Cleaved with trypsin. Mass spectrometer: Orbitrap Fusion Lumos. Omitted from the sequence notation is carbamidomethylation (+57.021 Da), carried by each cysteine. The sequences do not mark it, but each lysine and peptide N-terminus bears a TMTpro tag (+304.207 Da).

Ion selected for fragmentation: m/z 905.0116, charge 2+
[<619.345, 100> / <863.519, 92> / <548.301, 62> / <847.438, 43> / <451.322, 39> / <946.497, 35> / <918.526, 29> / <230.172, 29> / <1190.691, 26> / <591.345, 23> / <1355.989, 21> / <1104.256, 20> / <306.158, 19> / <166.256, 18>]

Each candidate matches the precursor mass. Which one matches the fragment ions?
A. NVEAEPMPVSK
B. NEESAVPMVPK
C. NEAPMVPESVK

Answer: C, NEAPMVPESVK. Ion types: b and y; matched: 2 for A, 2 for B and 7 for C.

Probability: 0.99
Assigned peaks:
451.322: y1
548.301: b2
591.345: a3
619.345: b3
847.438: b5
863.519: y5
946.497: b6
1190.691: y8